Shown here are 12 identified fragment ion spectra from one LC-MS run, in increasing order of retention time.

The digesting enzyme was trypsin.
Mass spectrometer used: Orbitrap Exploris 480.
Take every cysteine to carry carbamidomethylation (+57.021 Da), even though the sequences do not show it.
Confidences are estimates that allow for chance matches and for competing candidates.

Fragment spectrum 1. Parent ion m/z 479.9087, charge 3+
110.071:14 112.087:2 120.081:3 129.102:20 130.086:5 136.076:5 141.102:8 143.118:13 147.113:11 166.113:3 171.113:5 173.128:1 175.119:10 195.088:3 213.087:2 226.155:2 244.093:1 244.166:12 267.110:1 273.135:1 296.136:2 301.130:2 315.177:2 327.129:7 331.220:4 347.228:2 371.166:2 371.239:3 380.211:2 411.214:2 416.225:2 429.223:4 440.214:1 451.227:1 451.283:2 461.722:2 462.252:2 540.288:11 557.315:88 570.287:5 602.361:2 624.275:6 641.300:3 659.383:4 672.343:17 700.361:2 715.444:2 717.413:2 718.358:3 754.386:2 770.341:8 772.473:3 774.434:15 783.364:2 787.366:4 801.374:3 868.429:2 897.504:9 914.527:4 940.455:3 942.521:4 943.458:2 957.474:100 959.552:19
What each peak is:
- 110.07: immonium H
- 129.10: y1-H2O
- 130.09: y1-NH3
- 136.08: immonium Y
- 147.11: y1
- 226.16: y2-H2O
- 244.17: y2
- 411.21: b3-H2O
- 429.22: b3
- 570.29: y5
- 624.28: b5-NH3
- 641.30: b5
- 754.39: b6
- 868.43: b7
Leading candidate: KYHPDLNPNDPK
Probability correct: 90%
Competing matches: none
Elemental formula: C64H96N18O20
Monoisotopic mass: 1436.7048 Da
Bond coverage: 6 of 11
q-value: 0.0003

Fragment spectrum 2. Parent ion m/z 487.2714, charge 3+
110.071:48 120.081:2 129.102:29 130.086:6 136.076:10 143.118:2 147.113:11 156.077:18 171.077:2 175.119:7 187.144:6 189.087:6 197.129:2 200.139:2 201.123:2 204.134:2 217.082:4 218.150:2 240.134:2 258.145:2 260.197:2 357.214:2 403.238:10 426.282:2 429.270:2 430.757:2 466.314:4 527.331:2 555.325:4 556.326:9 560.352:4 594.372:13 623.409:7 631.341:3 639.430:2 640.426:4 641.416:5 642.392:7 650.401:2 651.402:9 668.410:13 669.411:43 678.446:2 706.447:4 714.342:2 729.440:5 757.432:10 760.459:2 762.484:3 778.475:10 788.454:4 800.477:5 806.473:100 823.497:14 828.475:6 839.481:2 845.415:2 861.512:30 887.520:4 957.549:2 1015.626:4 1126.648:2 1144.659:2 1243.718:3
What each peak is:
- 129.10: y1-H2O
- 130.09: y1-NH3
- 147.11: y1
- 189.09: a2
- 217.08: b2
- 788.45: y7
- 887.52: y8
- 1015.63: y9
- 1126.65: y10-H2O
- 1144.66: y10
- 1243.72: y11
Leading candidate: SEVEKVEAVDVKK
Probability correct: 90%
Competing matches: none
Elemental formula: C63H110N16O23
Monoisotopic mass: 1458.7930 Da
Bond coverage: 6 of 12
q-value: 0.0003
Further peaks fit a co-eluting peptide: RIPVQYAK/2 at m/z 487.79, with y2 218.15, b4 466.31, b5 594.37, b6 757.43, b7 828.48

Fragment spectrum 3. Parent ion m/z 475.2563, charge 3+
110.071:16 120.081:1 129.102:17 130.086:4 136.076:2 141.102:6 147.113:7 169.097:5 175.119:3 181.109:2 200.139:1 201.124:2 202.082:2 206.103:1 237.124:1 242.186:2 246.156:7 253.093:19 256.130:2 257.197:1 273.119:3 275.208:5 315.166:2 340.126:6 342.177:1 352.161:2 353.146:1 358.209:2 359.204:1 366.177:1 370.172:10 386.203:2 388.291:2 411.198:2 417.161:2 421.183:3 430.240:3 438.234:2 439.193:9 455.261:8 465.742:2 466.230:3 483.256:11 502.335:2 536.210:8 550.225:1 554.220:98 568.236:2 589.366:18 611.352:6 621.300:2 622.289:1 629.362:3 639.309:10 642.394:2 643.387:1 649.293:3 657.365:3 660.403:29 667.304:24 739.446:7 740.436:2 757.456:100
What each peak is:
- 110.07: immonium H
- 129.10: y1-H2O
- 130.09: y1-NH3
- 141.10: internal-PA-CO
- 147.11: y1
- 169.10: internal-PA
- 202.08: internal-SN
- 242.19: internal-IK
- 253.09: b2
- 256.13: internal-PAS
- 257.20: y2-H2O
- 273.12: internal-ASN
- 275.21: y2
- 315.17: internal-SNI
- 340.13: b3
- 370.17: internal-PASN
- 386.20: internal-ASNI
- 388.29: y3
- 411.20: a4
- 417.16: internal-DSVD
- 421.18: b4-H2O
- 439.19: b4
- 483.26: internal-PASNI
- 502.34: y4
- 536.21: b5-H2O
- 554.22: b5
- 589.37: y5
- 611.35: internal-PASNIK
- 639.31: a6
- 642.39: y6-H2O
- 649.29: b6-H2O
- 660.40: y6
- 667.30: b6
- 739.45: y7-H2O
- 740.44: y7-NH3
- 757.46: y7
Leading candidate: HDSVDIPASNIKK
Probability correct: 99%
Competing matches: none
Elemental formula: C61H102N18O21
Monoisotopic mass: 1422.7467 Da
Bond coverage: 11 of 12
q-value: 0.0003

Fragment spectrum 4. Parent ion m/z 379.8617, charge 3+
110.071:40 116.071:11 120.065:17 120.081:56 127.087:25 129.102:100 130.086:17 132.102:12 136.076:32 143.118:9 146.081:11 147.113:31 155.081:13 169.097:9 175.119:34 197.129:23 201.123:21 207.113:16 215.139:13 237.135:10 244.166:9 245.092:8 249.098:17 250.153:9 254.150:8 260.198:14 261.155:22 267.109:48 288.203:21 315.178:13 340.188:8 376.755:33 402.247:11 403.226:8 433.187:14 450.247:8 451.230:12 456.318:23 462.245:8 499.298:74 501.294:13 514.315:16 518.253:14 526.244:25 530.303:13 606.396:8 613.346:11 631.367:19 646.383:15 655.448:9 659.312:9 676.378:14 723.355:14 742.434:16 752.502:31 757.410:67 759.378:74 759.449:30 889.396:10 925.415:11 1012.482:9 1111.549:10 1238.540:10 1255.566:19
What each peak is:
- 110.07: immonium H
- 129.10: y1-H2O
- 130.09: y1-NH3
- 147.11: y1
- 659.31: y5
- 925.42: y7
Leading candidate: LVHEPNWDK
Probability correct: 90%
Competing matches: none
Elemental formula: C52H76N14O15
Monoisotopic mass: 1136.5615 Da
Bond coverage: 3 of 8
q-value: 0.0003

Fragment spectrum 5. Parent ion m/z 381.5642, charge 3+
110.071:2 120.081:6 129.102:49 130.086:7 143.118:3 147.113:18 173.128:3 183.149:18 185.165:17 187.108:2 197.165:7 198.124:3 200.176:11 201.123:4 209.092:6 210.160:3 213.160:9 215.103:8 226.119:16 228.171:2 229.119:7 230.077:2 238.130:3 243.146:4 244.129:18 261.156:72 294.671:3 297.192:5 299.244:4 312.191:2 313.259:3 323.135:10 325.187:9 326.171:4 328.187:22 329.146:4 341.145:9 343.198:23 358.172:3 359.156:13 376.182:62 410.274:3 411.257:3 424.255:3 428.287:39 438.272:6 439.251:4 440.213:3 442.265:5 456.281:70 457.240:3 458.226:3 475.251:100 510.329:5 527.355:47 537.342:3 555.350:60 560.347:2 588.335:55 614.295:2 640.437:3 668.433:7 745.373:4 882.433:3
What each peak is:
- 129.10: y1-H2O
- 130.09: y1-NH3
- 147.11: y1
- 185.17: internal-LV-CO
- 187.11: internal-VD-CO
- 200.18: a2
- 201.12: internal-DL-CO
- 210.16: b2-H2O
- 213.16: internal-LV
- 215.10: internal-VD
- 228.17: b2
- 229.12: internal-DL
- 230.08: internal-DN
- 238.13: y4 2+
- 243.15: y2-H2O
- 244.13: y2-NH3
- 261.16: y2
- 294.67: y5 2+
- 325.19: b3-H2O
- 326.17: b3-NH3
- 328.19: internal-VDL
- 329.15: internal-VDN
- 343.20: b3
- 358.17: y3-H2O
- 359.16: y3-NH3
- 376.18: y3
- 428.29: a4
- 438.27: b4-H2O
- 439.25: b4-NH3
- 456.28: b4
- 457.24: y4-H2O
- 458.23: y4-NH3
- 475.25: y4
- 527.36: a5
- 537.34: b5-H2O
- 555.35: b5
- 588.34: y5
- 640.44: a6
- 668.43: b6
Leading candidate: KVDLVIVDNK
Probability correct: 99%
Competing matches: none
Elemental formula: C51H91N13O16
Monoisotopic mass: 1141.6707 Da
Bond coverage: 8 of 9
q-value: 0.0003

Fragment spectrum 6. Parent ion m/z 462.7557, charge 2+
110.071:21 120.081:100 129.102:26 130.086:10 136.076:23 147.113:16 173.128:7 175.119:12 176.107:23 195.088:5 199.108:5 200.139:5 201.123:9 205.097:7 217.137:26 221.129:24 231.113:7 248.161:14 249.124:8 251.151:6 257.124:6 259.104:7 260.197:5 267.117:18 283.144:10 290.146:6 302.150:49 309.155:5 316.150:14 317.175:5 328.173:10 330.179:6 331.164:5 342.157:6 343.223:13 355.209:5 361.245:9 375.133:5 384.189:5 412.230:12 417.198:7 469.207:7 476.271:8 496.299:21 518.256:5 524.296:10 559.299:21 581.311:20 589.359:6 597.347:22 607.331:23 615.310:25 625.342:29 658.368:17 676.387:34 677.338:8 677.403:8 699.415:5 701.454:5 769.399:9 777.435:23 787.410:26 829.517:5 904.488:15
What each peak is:
- 120.08: immonium F
- 129.10: y1-H2O
- 130.09: y1-NH3
- 147.11: y1
- 221.13: a2
- 231.11: b2-H2O
- 248.16: y2
- 249.12: b2
- 316.15: internal-SLD
- 361.25: y3
- 417.20: internal-TSLD
- 476.27: y4
- 589.36: y5
- 676.39: y6
- 777.44: y7
Leading candidate: FTSLDITK
Probability correct: 99%
Competing matches: none
Elemental formula: C42H69N9O14
Monoisotopic mass: 923.4964 Da
Bond coverage: 7 of 7
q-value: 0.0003
Further peaks fit a co-eluting peptide: MLSGGGVEVFGHAK/3 at m/z 463.57, with y3 355.21, y4 412.23, y5 559.30, y6 658.37, y7 787.41

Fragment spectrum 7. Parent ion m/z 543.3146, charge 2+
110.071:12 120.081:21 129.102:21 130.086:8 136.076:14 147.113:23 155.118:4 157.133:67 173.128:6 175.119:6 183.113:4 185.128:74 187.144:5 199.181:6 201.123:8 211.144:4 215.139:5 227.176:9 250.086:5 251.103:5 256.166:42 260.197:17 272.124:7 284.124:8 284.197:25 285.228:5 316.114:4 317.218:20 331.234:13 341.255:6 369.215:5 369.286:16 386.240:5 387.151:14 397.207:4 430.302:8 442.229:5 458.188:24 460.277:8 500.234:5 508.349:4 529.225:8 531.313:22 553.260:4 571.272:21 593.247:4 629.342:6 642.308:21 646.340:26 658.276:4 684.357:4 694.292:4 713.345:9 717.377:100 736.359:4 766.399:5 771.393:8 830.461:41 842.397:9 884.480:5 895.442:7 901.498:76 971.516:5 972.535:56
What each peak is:
- 129.10: y1-H2O
- 130.09: y1-NH3
- 147.11: y1
- 157.13: a2
- 185.13: b2
- 256.17: b3
- 260.20: y2
- 272.12: internal-AEA
- 316.11: internal-DAE
- 331.23: y3
- 387.15: internal-ADAE
- 460.28: y4
- 531.31: y5
- 646.34: y6
- 717.38: y7
- 830.46: y8
- 884.48: y9-NH3
- 901.50: y9
- 972.54: y10
Leading candidate: IAAIADAEAIK
Probability correct: 99%
Competing matches: none
Elemental formula: C48H84N12O16
Monoisotopic mass: 1084.6128 Da
Bond coverage: 10 of 10
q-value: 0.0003

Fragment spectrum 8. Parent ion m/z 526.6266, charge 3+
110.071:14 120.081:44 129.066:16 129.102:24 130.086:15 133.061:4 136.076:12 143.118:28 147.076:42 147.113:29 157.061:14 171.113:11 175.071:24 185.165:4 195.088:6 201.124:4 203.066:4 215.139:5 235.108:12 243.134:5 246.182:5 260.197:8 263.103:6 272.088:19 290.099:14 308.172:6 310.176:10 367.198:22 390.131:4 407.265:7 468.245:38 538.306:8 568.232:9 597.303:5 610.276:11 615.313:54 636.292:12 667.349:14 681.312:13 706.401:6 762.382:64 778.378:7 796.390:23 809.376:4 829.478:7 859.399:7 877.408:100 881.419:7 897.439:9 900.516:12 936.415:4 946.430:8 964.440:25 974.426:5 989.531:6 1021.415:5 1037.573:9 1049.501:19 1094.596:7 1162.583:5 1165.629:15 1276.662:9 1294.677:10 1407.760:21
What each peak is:
- 110.07: immonium H
- 129.10: y1-H2O
- 130.09: y1-NH3
- 143.12: a2
- 147.11: y1
- 171.11: b2
- 246.18: y2
- 829.48: y7
- 900.52: y8
- 1037.57: y9
- 1094.60: y10
- 1165.63: y11
- 1276.66: y12-H2O
- 1294.68: y12
- 1407.76: y13
Leading candidate: AVLEAGHANIENIVK
Probability correct: 99%
Competing matches: none
Elemental formula: C69H116N20O22
Monoisotopic mass: 1576.8573 Da
Bond coverage: 9 of 14
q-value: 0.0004
Further peaks fit a co-eluting peptide: IGHMGNATEEMFIK/3 at m/z 526.59, with y2 260.20, b3 308.17, y3 407.27, y4 538.31, b6 610.28, y5 667.35, b7 681.31, y6 796.39, y7 897.44

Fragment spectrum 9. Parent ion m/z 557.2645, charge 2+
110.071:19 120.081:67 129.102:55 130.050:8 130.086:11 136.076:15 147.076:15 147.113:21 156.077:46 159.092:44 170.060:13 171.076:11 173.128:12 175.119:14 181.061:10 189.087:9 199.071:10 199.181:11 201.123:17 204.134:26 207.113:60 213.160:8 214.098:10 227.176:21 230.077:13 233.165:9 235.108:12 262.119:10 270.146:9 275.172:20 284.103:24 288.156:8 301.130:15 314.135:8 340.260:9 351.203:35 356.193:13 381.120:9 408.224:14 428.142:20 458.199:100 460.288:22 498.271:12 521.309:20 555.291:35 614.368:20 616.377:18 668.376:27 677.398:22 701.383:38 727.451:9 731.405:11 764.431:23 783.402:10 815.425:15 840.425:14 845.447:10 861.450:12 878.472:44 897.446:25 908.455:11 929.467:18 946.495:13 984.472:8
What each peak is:
- 120.08: immonium F
- 129.10: y1-H2O
- 130.09: y1-NH3
- 147.11: y1
- 189.09: a2
- 199.07: b2-H2O
- 204.13: y2
- 230.08: internal-GGD
- 351.20: y3
- 428.14: b5-H2O
- 498.27: y4
- 555.29: y5
- 668.38: y6
- 783.40: y7
- 840.43: y8
- 897.45: y9
- 984.47: y10
Leading candidate: ESGGDLGFFGK
Probability correct: 99%
Competing matches: none
Elemental formula: C50H72N12O17
Monoisotopic mass: 1112.5138 Da
Bond coverage: 10 of 10
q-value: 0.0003

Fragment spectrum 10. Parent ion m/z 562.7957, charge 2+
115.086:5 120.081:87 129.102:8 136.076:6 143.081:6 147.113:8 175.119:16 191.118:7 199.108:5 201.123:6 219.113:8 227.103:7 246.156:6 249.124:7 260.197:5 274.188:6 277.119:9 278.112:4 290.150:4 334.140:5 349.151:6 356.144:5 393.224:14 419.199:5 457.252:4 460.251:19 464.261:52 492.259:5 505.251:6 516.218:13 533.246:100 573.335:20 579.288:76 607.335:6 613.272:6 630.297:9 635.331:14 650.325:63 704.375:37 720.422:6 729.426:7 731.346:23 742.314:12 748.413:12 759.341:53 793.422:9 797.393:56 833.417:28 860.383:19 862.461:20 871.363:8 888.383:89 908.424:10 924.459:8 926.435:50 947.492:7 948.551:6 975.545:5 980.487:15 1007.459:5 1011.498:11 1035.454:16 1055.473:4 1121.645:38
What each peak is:
- 175.12: y1
- 201.12: b2
- 419.20: b4
- 492.26: y4
- 729.43: y7-CH4SO
- 793.42: y7
- 924.46: y8
- 947.49: y9-CH4SO
- 1011.50: y9
Leading candidate: ISMSTLIGM(ox)R
Probability correct: 90%
Competing matches: none
Elemental formula: C46H85N13O15S2
Monoisotopic mass: 1123.5730 Da
Bond coverage: 6 of 9
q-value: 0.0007
Further peaks fit a co-eluting peptide: FRDNPEEFADAFAR/3 at m/z 562.26, with y2 246.16, y3 393.22, y4 464.26, b4 533.25, y5 579.29, b5 630.30, y6 650.33, b6 759.34, y7 797.39, b7 888.38, y8 926.44, b8 1035.45, y9 1055.47

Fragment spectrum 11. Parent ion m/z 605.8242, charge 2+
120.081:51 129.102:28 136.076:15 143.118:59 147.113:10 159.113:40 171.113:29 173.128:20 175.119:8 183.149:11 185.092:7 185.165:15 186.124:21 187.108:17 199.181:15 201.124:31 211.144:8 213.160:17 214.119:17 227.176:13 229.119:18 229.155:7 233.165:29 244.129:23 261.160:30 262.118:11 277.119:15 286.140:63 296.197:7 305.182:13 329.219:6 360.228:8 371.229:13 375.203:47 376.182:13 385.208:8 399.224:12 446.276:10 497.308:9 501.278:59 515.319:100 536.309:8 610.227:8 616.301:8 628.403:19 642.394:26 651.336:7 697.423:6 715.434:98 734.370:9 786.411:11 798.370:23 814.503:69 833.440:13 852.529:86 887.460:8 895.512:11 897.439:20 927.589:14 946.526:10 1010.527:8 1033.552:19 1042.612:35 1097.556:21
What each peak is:
- 120.08: immonium F
- 129.10: y1-H2O
- 147.11: y1
- 173.13: a2
- 201.12: b2
- 296.20: b3-H2O
- 371.23: y3-H2O
- 536.31: y4
- 651.34: y5
- 734.37: y6-CH4SO
- 798.37: y6
- 833.44: y7-CH4SO
- 897.44: y7
- 946.53: y8-CH4SO
- 1010.53: y8
- 1033.55: y9-CH4SO
- 1097.56: y9
Leading candidate: ISLVM(ox)DFLEK
Probability correct: 90%
Competing matches: none
Elemental formula: C55H91N11O17S
Monoisotopic mass: 1209.6315 Da
Bond coverage: 7 of 9
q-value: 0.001

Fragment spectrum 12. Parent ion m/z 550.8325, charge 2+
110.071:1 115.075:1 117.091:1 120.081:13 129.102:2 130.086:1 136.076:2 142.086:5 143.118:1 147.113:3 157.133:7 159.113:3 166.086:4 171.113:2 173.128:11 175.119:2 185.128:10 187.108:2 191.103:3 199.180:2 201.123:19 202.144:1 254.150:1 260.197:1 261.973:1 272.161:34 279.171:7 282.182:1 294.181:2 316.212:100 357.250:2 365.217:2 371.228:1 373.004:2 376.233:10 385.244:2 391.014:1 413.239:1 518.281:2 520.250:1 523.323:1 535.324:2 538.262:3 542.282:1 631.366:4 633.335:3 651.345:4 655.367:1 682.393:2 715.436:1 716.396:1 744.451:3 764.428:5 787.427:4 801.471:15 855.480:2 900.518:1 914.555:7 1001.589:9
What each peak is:
- 129.10: y1-H2O
- 130.09: y1-NH3
- 147.11: y1
- 159.11: a2
- 187.11: b2
- 260.20: y2
- 282.18: b3-H2O
- 371.23: y3-H2O
- 518.28: y4
- 631.37: y5
- 744.45: y6
- 801.47: y7
- 914.56: y8
- 1001.59: y9
Leading candidate: VSLGLLEELK
Probability correct: 99%
Competing matches: none
Elemental formula: C50H89N11O16
Monoisotopic mass: 1099.6489 Da
Bond coverage: 8 of 9
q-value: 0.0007